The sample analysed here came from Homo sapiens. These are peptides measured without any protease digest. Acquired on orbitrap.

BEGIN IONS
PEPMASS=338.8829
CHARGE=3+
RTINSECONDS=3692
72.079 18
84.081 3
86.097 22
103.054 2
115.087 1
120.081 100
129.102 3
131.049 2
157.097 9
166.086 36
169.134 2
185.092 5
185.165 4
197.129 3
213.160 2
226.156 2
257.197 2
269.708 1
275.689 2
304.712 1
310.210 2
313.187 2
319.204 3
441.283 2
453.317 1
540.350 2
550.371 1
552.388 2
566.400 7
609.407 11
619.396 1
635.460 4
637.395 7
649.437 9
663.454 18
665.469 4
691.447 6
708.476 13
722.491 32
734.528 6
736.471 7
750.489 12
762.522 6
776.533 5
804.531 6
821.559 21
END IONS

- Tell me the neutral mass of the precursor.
  Take the m/z, subtract 1.00728, multiply what remains by 3, and you get 1013.627 Da.

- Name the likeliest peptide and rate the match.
  - SPKKPVIVF | firm, 99%

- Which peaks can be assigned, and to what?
  166.086: y1 +F; 185.092: b2 +SP; 313.187: b3 +K; 157.097: b3²⁺; 441.283: b4 +K; 637.395: b6 +PV; 319.204: b6²⁺; 750.489: b7 +I; 619.396: b6-H2O; 609.407: a6; 722.491: a7; 169.134: int PV-CO; 185.165: int VI-CO; 197.129: int PV; 213.160: int VI; 226.156: int PK; 257.197: int KK; 310.210: int PVI; 453.317: int KKPV; 550.371: int PKKPV; 663.454: int PKKPVI; 72.079: immonium V; 84.081: immonium K-NH3; 86.097: immonium L/I; 120.081: immonium F